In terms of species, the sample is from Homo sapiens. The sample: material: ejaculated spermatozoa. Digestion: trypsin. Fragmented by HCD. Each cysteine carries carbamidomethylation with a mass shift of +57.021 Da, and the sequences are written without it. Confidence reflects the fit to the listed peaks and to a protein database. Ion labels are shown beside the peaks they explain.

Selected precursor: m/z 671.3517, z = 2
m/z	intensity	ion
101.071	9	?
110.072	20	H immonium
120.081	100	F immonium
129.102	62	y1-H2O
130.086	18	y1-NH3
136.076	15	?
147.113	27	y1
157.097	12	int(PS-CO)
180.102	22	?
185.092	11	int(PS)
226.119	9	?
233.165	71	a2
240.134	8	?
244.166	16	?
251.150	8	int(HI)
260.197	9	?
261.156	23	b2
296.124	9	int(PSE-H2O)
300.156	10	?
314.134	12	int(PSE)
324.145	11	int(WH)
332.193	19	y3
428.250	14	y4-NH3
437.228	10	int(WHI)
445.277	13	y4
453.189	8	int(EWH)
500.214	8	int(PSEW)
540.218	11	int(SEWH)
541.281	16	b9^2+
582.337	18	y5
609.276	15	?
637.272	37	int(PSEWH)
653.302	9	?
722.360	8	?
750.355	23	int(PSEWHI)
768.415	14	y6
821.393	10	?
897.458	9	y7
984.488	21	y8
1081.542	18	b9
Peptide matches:
#1 FLPSEWHIANK (confidence 0.99)
Molecular formula: C64H92N16O16
Calculated mass: 1340.6877 Da
Mass error: +0.8 ppm
Matched intensity: 82%
Organism: Homo sapiens
Order not fixed by the main ion series: F1-L2